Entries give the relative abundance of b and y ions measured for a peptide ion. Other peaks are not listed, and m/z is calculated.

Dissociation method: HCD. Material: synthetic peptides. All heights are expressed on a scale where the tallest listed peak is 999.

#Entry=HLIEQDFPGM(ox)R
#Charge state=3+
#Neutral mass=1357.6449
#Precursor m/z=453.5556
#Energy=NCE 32
        Peak          m/z    Rel. Int.        label
===================================================
           1      175.119          103           y1
           2      238.618          367         y4++
           3      247.142           29         b4++
           4      251.150          602           b2
           5      311.171           29         b5++
           6      312.152           29         y5++
           7      322.154           15           y2
           8      364.234          382           b3
           9      368.685           15         b6++
          10      379.176          191           y3
          11      476.229          999           y4
          12      493.277          323           b4
          13      621.336          132           b5
          14      623.297           73           y5
          15      736.362          720           b6
          16      883.431           29           b7
END

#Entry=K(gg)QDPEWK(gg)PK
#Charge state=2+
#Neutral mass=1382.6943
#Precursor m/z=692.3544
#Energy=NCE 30
        Peak          m/z    Rel. Int.        label
===================================================
           1      147.113           40           y1
           2      244.166          629           y2
           3      371.204          230           b2
           4      486.231          460           b3
           5      486.303          190           y3
           6      570.775           20         b7++
           7      619.302           20         b8++
           8      672.383          140           y4
           9      712.326           70           b5
          10      801.425           30           y5
          11      898.478          999           y6
          12     1013.505          639           y7
          13     1140.543          330           b7
          14     1141.564          230           y8
END

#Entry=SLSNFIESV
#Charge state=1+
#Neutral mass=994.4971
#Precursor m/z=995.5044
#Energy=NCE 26
        Peak          m/z    Rel. Int.        label
===================================================
           1      118.086           10           y1
           2      201.123           60           b2
           3      205.118           30           y2
           4      288.155           30           b3
           5      334.161           50           y3
           6      402.198          120           b4
           7      447.245           60           y4
           8      549.267          999           b5
           9      594.313           70           y5
          10      662.351          370           b6
          11      708.356           30           y6
          12      791.393          240           b7
          13      795.388           40           y7
          14      878.425          140           b8
END

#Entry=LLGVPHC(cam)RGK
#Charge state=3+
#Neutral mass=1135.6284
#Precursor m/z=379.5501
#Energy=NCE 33
        Peak          m/z    Rel. Int.        label
===================================================
           1      147.113           90           y1
           2      204.134           20           y2
           3      227.175           40           b2
           4      329.166          539         y5++
           5      360.235           40           y3
           6      377.693          999         y6++
           7      427.227           10         y7++
           8      455.737           50         y8++
           9      512.279           30         y9++
          10      520.266          390           y4
          11      657.325          390           y5
          12      754.378          709           y6
          13      910.468           20           y8
END

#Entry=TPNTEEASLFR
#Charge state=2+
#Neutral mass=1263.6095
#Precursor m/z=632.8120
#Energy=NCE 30
        Peak          m/z    Rel. Int.        label
===================================================
           1      175.119          300           y1
           2      199.108          280           b2
           3      313.151           70           b3
           4      322.187          190           y2
           5      414.198           50           b4
           6      435.271           40           y3
           7      522.303          170           y4
           8      582.288          999        y10++
           9      593.341          410           y5
          10      672.284           30           b6
          11      722.383          470           y6
          12      851.426          609           y7
          13      952.473          719           y8
          14     1066.516          869           y9
          15     1163.569           60          y10
END

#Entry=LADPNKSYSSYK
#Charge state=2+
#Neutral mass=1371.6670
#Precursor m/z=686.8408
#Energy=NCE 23
        Peak          m/z    Rel. Int.        label
===================================================
           1      147.113           90           y1
           2      185.128           70           b2
           3      300.155          190           b3
           4      310.176           60           y2
           5      397.208           40           y3
           6      484.240           30           y4
           7      488.740           20         y8++
           8      537.267          999         y9++
           9      594.780          529        y10++
          10      630.299          180        y11++
          11      639.346           20           b6
          12      647.304           30           y5
          13      726.378           20           b7
          14      734.336          100           y6
          15      862.430           40           y7
          16      889.441           20           b8
          17      976.473           70           y8
          18     1063.505           50          b10
          19     1073.526          270           y9
          20     1188.553           70          y10
          21     1226.569           70          b11
END

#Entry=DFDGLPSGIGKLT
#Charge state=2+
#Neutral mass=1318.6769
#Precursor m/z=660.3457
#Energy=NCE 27
        Peak          m/z    Rel. Int.        label
===================================================
           1      120.066           70           y1
           2      233.150           60           y2
           3      263.103          160           b2
           4      361.245           30           y3
           5      378.130           90           b3
           6      386.732           80         y8++
           7      418.266          130           y4
           8      435.151          300           b4
           9      548.235          210           b5
          10      588.372           50           y6
          11      600.817           20        b12++
          12      675.404           30           y7
          13      772.456          999           y8
          14      885.540           30           y9
          15      902.425           30           b9
          16      942.562           80          y10
          17     1057.589          100          y11
          18     1087.542           20          b11
          19     1200.626           10          b12
END

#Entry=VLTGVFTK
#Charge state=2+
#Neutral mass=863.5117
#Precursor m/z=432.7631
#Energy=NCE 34
        Peak          m/z    Rel. Int.        label
===================================================
           1      147.113          190           y1
           2      213.160          310           b2
           3      248.160          519           y2
           4      314.207           10           b3
           5      371.229           40           b4
           6      395.229          639           y3
           7      494.297          100           y4
           8      551.319          300           y5
           9      652.366          999           y6
          10      765.451          230           y7
END

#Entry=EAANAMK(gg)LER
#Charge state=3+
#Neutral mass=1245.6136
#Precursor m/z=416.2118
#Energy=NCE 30
        Peak          m/z    Rel. Int.        label
===================================================
           1      175.119          360           y1
           2      201.087           40           b2
           3      209.126           20         y3++
           4      304.162          440           y2
           5      330.195          210         y4++
           6      386.167           10           b4
           7      395.716          210         y5++
           8      417.246          999           y3
           9      431.234          140         y6++
          10      457.204           40           b5
          11      488.256           30         y7++
          12      523.774           20         y8++
          13      559.293           10         y9++
          14      659.383          509           y4
          15      790.424          200           y5
          16      861.461          140           y6
          17      975.504           30           y7
END

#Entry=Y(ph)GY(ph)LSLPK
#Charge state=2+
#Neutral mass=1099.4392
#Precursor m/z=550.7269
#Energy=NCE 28
        Peak          m/z    Rel. Int.        label
===================================================
           1      147.113          440           y1
           2      244.166          999           y2
           3      301.058          130           b2
           4      357.250           90           y3
           5      444.282          200           y4
           6      544.088          529           b3
           7      557.366          200           y5
           8      657.172           50           b4
           9      744.204          130           b5
          10      800.395          330           y6
          11      857.417          290           y7
END

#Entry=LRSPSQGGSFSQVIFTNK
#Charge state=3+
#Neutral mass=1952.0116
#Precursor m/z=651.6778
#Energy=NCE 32
        Peak          m/z    Rel. Int.        label
===================================================
           1      147.113          220           y1
           2      261.156          420           y2
           3      270.192          140           b2
           4      311.682           30         y5++
           5      335.188           30         b6++
           6      357.224          100           b3
           7      362.203          639           y3
           8      363.698           40         b7++
           9      392.209          110         b8++
          10      425.245           30         y7++
          11      435.725          130         b9++
          12      509.272          999           y4
          13      541.309          190           b5
          14      552.775          100        b11++
          15      616.805          170        b12++
          16      622.356          969           y5
          17      642.833           80        y12++
          18      666.339          120        b13++
          19      669.368          320           b6
          20      721.424          609           y6
          21      726.389          180           b7
          22      783.411          320           b8
          23      849.483          270           y7
          24      870.443          549           b9
          25      920.471           60        y17++
          26      936.515          539           y8
          27     1017.511          230          b10
          28     1083.583          110           y9
          29     1104.543           90          b11
          30     1170.615           50          y10
          31     1227.637           40          y11
          32     1232.602          150          b12
          33     1284.658           60          y12
          34     1331.670           50          b13
END

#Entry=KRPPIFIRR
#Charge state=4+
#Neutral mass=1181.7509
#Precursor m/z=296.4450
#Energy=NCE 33
        Peak          m/z    Rel. Int.        label
===================================================
           1      175.119          999           y1
           2      222.656           30         y3++
           3      296.190          450         y4++
           4      331.220           70           y2
           5      352.226          120        y8+++
           6      352.732          230         y5++
           7      401.258          689         y6++
           8      444.304           90           y3
           9      449.785          160         y7++
          10      591.373          180           y4
          11      704.457           80           y5
          12      801.509           50           y6
END

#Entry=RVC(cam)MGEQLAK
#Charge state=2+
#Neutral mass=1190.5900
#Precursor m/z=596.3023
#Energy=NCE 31
        Peak          m/z    Rel. Int.        label
===================================================
           1      147.113          390           y1
           2      218.150          440           y2
           3      256.177           40           b2
           4      302.638           40         b5++
           5      331.234          150           y3
           6      367.160          190         b6++
           7      416.207           80           b3
           8      431.189          170         b7++
           9      459.293           60           y4
          10      487.731           80         b8++
          11      547.248          160           b4
          12      604.269          130           b5
          13      645.357           10           y6
          14      733.312          480           b6
          15      861.371          999           b7
          16      936.428           30           y8
          17      974.455          480           b8
          18     1035.496           20           y9
          19     1045.492          529           b9
END

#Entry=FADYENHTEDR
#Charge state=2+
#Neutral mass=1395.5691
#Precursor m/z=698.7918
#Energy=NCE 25
        Peak          m/z    Rel. Int.        label
===================================================
           1      175.119          300           y1
           2      219.113          260           b2
           3      290.146          370           y2
           4      329.151           40         y5++
           5      334.140          480           b3
           6      386.173           40         y6++
           7      419.188          130           y3
           8      450.694           50         y7++
           9      497.203           90           b4
          10      520.236          360           y4
          11      532.226          739         y8++
          12      589.739          999         y9++
          13      625.258          569        y10++
          14      626.246          140           b5
          15      657.295          370           y5
          16      740.289           70           b6
          17      771.338          559           y6
          18      877.348          180           b7
          19      900.381          430           y7
          20      978.395           70           b8
          21     1063.444          230           y8
          22     1107.438          150           b9
          23     1178.471          440           y9
          24     1222.465          180          b10
          25     1249.508           70          y10
END